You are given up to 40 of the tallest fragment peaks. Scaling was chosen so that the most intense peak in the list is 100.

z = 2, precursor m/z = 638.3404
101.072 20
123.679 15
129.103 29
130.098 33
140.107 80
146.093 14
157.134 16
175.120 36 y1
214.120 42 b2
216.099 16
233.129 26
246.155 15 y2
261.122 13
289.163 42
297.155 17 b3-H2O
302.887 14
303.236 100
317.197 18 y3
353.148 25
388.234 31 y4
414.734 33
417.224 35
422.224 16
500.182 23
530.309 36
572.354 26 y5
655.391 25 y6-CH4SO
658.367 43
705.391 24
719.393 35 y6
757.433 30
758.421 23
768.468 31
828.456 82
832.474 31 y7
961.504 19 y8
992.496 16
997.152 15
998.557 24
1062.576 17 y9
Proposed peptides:
- VNTELM(+15.99)K(+56.03)AAAR (high)
Chemical formula: C53H94N16O18S
Backbone bonds with an ion: 9 of 10
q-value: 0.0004
Measured neutral mass: 1274.666 Da
Order not fixed by the main ion series: V1-N2

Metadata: Organism: Homo sapiens. Conditions of this sample: run type: blank. Cleavage enzyme: trypsin. Instrument = Q Exactive HF; fragmentation = HCD.